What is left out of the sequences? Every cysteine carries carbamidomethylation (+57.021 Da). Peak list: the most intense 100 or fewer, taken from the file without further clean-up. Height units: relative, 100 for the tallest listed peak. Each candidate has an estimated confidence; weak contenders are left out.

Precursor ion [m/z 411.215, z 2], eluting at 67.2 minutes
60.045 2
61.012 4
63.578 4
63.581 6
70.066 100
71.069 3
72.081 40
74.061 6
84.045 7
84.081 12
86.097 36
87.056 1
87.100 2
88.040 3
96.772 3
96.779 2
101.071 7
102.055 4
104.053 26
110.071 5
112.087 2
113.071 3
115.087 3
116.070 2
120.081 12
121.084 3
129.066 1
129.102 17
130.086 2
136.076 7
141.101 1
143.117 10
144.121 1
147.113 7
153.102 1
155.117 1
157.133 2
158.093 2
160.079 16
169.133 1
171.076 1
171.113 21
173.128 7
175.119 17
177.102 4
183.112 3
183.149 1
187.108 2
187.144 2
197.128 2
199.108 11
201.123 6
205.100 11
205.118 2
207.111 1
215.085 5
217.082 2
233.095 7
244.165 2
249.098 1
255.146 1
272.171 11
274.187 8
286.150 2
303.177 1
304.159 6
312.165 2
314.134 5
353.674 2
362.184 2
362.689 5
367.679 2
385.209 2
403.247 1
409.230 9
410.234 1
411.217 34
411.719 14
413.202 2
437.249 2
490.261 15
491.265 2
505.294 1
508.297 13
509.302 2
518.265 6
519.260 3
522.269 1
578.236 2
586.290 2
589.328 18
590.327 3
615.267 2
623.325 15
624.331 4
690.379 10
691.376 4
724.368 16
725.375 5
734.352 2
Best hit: PTDVHPR, secure
Modifications: none
Theoretical neutral mass: 820.4192 Da
Bond coverage: 6 of 6
Specificity: one end was not made by the enzyme
Residues the ladder does not order: none
Peak annotations: immonium P = 70.066, immonium V = 72.081, p^2+ = 411.217, a2 = 171.113, y1 = 175.119, y6 = 724.368, y5 = 623.325, p^2+ isotope = 411.719, y4 = 508.297, b2 = 199.108, y2 = 272.171, y3 = 409.230, immonium T = 74.061, y6^2+ = 362.689, b3 = 314.134, immonium H = 110.071, y6 isotope = 725.375, y5 isotope = 624.331, immonium D = 88.040, immonium P isotope = 71.069, y4 isotope = 509.302, b4 = 413.202, y1-NH3 = 158.093, y5^2+ = 312.165, a4 = 385.209, int(TD) = 217.082, immonium R-NH3 = 112.087, y2-NH3 = 255.146, y3 isotope = 410.234

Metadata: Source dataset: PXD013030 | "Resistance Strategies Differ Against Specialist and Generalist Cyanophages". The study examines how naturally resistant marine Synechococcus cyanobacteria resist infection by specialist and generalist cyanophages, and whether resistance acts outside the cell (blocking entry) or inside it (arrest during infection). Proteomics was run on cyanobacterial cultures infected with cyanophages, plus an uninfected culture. The sample: organism: Synechococcus; treatment: cyanophage infection. Proteins were proteolysed with trypsin. Mass spectrometer: Q Exactive. Fragmentation method: HCD.